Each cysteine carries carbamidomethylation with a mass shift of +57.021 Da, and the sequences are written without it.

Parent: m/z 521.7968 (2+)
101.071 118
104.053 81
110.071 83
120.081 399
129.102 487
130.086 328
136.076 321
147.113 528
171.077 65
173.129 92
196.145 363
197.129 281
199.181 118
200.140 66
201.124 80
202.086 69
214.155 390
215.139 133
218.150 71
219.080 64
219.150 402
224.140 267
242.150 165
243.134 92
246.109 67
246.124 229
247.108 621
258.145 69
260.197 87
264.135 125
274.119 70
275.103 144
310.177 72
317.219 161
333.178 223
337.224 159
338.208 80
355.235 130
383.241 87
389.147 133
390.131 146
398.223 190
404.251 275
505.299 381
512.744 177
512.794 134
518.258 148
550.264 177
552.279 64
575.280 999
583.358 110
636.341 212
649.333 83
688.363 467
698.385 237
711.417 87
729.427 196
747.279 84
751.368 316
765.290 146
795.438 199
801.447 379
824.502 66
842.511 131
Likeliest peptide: QLLIGGQGEK
Estimated probability: 99%
Lower-ranked matches: n/a
Modifications: none
Monoisotopic mass: 1041.5819 Da
Precursor mass error: -2.7 ppm
Backbone bonds with an ion: 6 of 9
Measured neutral mass: 1041.579 Da
Residues whose order the peaks leave open: Q1-L2, G6-Q7, G8-E9
Fragment ions: y1 147.11, y3 333.18, y5 518.26, y6 575.28, y7 688.36, y8 801.45, b2 242.15, b3 355.24, y1-H2O 129.10, y1-NH3 130.09, y2-H2O 258.15, b2-H2O 224.14, b3-H2O 337.22, b3-NH3 338.21, a1 101.07, a2 214.16, parent-H2O^2 512.79
Probable co-eluting peptide: QYDMTSGLK, charge 2, m/z 521.75; its peaks: y2 260.20, y3 317.22, y4 404.25, y5 505.30, y6 636.34, y7 751.37

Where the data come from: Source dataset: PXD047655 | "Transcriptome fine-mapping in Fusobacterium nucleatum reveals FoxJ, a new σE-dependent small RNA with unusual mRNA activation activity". Sample species: Fusobacterium nucleatum subsp. nucleatum ATCC 23726. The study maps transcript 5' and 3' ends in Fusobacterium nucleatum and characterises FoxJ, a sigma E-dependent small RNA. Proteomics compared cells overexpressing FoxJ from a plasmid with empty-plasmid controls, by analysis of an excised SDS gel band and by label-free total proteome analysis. Sample details: strain: ATCC 23726; material: cells; genome: NZ_CP028109.1. Enzymatic digestion was performed using trypsin. Spectra from Orbitrap Fusion, fragmentation method HCD.